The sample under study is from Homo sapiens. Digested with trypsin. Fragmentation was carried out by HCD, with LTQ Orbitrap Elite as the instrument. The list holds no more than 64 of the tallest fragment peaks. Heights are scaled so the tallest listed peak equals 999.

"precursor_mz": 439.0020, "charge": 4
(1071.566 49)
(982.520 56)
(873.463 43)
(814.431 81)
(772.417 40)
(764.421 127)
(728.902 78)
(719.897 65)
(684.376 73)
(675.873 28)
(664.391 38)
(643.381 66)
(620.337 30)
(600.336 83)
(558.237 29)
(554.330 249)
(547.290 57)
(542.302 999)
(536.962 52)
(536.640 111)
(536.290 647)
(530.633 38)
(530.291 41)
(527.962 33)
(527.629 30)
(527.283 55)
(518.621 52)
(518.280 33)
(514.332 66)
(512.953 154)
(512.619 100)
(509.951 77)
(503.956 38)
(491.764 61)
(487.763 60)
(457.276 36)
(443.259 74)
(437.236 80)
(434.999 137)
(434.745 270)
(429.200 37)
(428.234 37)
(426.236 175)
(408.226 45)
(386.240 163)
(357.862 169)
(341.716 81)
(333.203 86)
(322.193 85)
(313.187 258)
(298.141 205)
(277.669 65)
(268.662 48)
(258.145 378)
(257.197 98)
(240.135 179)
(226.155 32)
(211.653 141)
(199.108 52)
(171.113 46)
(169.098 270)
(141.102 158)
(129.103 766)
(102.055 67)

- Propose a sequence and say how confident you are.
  {"KPAEKKPTTEEKKPAA": "firm"}

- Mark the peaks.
  258.145 -> y3; 386.240 -> y4; 514.332 -> y5; 643.381 -> y6; 322.193 -> y6^2+; 772.417 -> y7; 873.463 -> y8; 437.236 -> y8^2+; 487.763 -> y9^2+; 1071.566 -> y10; 536.290 -> y10^2+; 357.862 -> y10^3+; 600.336 -> y11^2+; 664.391 -> y12^2+; 443.259 -> y12^3+; 728.902 -> y13^2+; 764.421 -> y14^2+; 509.951 -> y14^3+; 542.302 -> y15^3+; 226.155 -> b2; 426.236 -> b4; 554.330 -> b5; 277.669 -> b5^2+; 341.716 -> b6^2+; 620.337 -> b11^2+; 684.376 -> b12^2+; 240.135 -> y3-18; 313.187 -> y6-18^2+; 428.234 -> y8-18^2+; 527.283 -> y10-18^2+; 719.897 -> y13-18^2+; 408.226 -> b4-18; 268.662 -> b5-18^2+; 333.203 -> b6-17^2+; 547.290 -> b10-17^2+; 675.873 -> b12-17^2+; 434.745 -> p-17^4+; 141.102 -> int PA-28; 169.098 -> int PA; 171.113 -> int PT-28; 199.108 -> int PT; 257.197 -> int KK; 298.141 -> int PAE; 429.200 -> int PTTE; 457.276 -> int AEKK; 558.237 -> int PTTEE; 102.055 -> immonium E; 434.999 -> p-17^4+ isotope

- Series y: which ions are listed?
  y3, y4, y5, y6, y7, y8, y9, y10, y11, y12, y13, y14 and y15.

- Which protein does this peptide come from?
  Large ribosomal subunit protein uL4 (RPL4, P36578), residues 412 to 427.

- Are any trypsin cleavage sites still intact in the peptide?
  The chain stayed uncut after K5 and K12, which makes 2.

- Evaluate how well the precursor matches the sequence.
  Theoretical m/z = 439.0018, thus error = +0.4 ppm.